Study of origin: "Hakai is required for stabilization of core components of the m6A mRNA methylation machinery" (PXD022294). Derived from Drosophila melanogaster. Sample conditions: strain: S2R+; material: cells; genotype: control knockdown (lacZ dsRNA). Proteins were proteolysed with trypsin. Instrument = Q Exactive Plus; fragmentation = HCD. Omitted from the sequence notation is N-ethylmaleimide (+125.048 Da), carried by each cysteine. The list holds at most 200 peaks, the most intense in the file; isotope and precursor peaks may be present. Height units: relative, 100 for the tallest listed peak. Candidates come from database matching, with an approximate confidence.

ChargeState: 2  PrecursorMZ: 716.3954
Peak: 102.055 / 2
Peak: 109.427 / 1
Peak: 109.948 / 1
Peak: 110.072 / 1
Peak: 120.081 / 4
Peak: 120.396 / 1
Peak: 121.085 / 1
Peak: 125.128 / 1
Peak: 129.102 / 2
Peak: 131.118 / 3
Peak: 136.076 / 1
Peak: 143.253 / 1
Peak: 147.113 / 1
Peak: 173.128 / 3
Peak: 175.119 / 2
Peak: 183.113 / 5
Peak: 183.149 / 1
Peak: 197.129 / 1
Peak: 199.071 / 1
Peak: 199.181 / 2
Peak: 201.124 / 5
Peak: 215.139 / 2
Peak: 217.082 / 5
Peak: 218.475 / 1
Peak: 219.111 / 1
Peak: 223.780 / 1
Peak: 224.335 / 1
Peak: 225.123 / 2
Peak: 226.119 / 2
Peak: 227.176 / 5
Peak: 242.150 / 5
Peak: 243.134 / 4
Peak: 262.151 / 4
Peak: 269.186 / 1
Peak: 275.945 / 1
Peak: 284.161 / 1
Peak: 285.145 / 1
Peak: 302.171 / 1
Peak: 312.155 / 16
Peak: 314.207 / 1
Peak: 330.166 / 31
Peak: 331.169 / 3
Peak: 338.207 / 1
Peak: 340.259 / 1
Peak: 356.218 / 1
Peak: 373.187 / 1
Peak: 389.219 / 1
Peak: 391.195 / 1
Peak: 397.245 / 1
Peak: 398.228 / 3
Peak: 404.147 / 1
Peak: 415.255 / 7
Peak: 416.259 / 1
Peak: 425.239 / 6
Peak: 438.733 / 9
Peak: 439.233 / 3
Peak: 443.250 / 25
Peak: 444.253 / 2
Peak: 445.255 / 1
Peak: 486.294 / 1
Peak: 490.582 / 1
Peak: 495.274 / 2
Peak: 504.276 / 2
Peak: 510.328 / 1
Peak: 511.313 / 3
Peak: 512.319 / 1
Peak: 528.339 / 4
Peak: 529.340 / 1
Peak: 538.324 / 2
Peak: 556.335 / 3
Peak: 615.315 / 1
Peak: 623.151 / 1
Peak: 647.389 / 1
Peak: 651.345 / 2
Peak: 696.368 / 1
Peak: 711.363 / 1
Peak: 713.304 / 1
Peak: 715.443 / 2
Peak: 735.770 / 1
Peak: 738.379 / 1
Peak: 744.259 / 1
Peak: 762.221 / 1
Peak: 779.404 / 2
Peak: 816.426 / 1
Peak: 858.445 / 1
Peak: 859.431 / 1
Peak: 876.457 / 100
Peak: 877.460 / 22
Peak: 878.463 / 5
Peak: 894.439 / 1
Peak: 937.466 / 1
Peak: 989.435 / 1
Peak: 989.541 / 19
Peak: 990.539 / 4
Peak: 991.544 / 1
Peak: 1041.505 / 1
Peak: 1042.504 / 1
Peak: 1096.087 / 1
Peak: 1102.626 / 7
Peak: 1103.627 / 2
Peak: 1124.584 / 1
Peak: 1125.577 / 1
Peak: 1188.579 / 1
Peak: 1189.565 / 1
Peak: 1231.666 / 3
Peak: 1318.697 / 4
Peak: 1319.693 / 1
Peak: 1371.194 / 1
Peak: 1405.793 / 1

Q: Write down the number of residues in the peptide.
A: Residues: 12.

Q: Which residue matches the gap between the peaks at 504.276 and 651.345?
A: The gap equals 147.069 and corresponds to phenylalanine (F), which has a residue mass of 147.068.

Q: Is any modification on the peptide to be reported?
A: Nope.

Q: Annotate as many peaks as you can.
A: 175.119 is y1; 262.151 is y2; 391.195 is y3; 504.276 is y4; 651.345 is y5; 779.404 is y6; 876.457 is y7; 438.733 is y7^2; 989.541 is y8; 495.274 is y8^2; 1102.626 is y9; 1231.666 is y10; 1318.697 is y11; 201.124 is b2; 330.166 is b3; 443.250 is b4; 556.335 is b5; 373.187 is y3-18; 858.445 is y7-18; 859.431 is y7-17; 183.113 is b2-18; 312.155 is b3-18; 425.239 is b4-18; 538.324 is b5-18; 173.128 is a2; 302.171 is a3; 415.255 is a4; 528.339 is a5; 199.071 is int(SE-18); 199.181 is int(LL-28); 215.139 is int(EL-28); 217.082 is int(SE); 225.123 is int(EL-18); 226.119 is int(PQ); 227.176 is int(LL); 243.134 is int(EL); 338.207 is int(ELL-18); 356.218 is int(ELL); 389.219 is int(QFL); 615.315 is int(PQFLE); 102.055 is Imm-E; 120.081 is Imm-F; 121.085 is Imm-F M+1; 331.169 is b3 M+1; 416.259 is a4 M+1; 439.233 is y7^2 M+1; 444.253 is b4 M+1; 445.255 is b4 M+2; 529.340 is a5 M+1; 877.460 is y7 M+1; 878.463 is y7 M+2; 990.539 is y8 M+1; 991.544 is y8 M+2; 1103.627 is y9 M+1; 1319.693 is y11 M+1

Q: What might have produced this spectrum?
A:
- ISELLPQFLESR (99%)

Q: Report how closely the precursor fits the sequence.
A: The mass error is -0.5 ppm, as the calculated m/z is 716.3957.